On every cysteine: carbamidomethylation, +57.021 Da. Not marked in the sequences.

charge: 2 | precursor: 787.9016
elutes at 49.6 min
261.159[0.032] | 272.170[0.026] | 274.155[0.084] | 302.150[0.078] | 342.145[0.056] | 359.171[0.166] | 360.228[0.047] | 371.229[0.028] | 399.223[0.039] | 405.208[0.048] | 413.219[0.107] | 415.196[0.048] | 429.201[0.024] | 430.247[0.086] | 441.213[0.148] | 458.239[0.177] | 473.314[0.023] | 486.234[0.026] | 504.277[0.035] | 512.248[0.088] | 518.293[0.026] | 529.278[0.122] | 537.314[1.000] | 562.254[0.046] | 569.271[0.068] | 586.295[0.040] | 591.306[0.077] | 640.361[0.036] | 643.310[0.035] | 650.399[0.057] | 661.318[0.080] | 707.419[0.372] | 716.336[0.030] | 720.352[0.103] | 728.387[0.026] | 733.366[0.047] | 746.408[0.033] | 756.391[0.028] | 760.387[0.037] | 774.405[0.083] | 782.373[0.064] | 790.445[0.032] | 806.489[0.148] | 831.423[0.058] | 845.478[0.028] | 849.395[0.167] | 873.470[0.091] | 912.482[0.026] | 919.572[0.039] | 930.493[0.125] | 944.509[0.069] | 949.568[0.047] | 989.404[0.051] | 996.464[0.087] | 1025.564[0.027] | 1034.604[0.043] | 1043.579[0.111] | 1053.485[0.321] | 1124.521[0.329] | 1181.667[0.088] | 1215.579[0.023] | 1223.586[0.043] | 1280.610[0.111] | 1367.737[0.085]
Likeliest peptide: LFVLLDM(+15.99)YEIM(+15.99)R
Confidence in the match: 0.90
Modified residues: oxidation on M7 and oxidation on M11
Molecular formula: C72H115N15O20S2
Error: +0.1 ppm
Share of listed intensity explained: 3%
Precursor neutral mass: 1573.789 Da
Interpreted peaks:
261.159	b(2)
360.228	b(3)
473.314	b(4)
989.404	y(7)
1215.579	y(9)

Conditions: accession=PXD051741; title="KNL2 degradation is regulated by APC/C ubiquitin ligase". Taxonomy: Arabidopsis thaliana. Sample details: extract: IgG bead affinity purification, in-gel tryptic digest. The peptides come from proteins digested with trypsin. MS used: maXis.